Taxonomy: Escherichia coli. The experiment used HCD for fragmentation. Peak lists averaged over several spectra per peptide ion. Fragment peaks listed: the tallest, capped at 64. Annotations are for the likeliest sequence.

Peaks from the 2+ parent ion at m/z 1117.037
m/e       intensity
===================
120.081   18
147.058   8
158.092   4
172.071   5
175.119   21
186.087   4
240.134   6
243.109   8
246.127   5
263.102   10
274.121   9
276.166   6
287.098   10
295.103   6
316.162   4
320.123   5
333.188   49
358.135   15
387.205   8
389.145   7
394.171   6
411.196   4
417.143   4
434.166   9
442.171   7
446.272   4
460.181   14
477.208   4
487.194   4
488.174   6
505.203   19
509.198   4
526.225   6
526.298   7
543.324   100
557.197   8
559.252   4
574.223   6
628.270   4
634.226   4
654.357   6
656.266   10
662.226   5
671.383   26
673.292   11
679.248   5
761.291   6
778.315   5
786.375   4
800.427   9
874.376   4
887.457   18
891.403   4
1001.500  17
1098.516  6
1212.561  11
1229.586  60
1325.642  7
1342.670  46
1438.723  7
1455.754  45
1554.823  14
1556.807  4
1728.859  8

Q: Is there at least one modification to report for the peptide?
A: Yes. Modification entry: propionamide on C6.

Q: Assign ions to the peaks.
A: [(175.119, "y1 +R"), (276.166, "y2 +T"), (333.188, "y3 +G"), (446.272, "y4 +I"), (543.324, "y5 +P"), (671.383, "y6 +Q"), (800.427, "y7 +E"), (887.457, "y8 +S"), (1001.500, "y9 +N"), (1229.586, "y11 +NN"), (1342.670, "y12 +L"), (1455.754, "y13 +L"), (1554.823, "y14 +V"), (1728.859, "y15 +C(+71.04)"), (263.102, "b2 +FD"), (320.123, "b3 +G"), (434.166, "b4 +N"), (505.203, "b5 +A"), (679.248, "b6 +C(+71.04)"), (778.315, "b7 +V"), (891.403, "b8 +L"), (158.092, "y1-NH3"), (316.162, "y3-NH3"), (526.298, "y5-NH3"), (654.357, "y6-NH3"), (1098.516, "y10-NH3"), (1212.561, "y11-NH3"), (1325.642, "y12-NH3"), (1438.723, "y13-NH3"), (417.143, "b4-NH3"), (487.194, "b5-H2O"), (488.174, "b5-NH3"), (662.226, "b6-NH3"), (761.291, "b7-NH3"), (874.376, "b8-NH3"), (477.208, "a5"), (172.071, "GN internal"), (186.087, "NA internal"), (243.109, "GNA internal"), (246.127, "C(+71.04)V-CO internal"), (274.121, "C(+71.04)V internal"), (287.098, "DGN internal"), (358.135, "DGNA internal"), (387.205, "C(+71.04)VL internal"), (120.081, "imm(F)")]

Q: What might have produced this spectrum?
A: FDGNAC(+71.04)VLLNNNSEQPIGTR
P(correct): 0.99

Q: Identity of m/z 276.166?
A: What appears at m/z 276.166 is y2, namely the last 2 residues (TR), charge 1+.

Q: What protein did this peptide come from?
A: Large ribosomal subunit protein uL14 (rplN, P0ADY3), residues 79 to 98.

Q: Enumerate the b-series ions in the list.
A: b2, b3, b4, b5, b6, b7 and b8.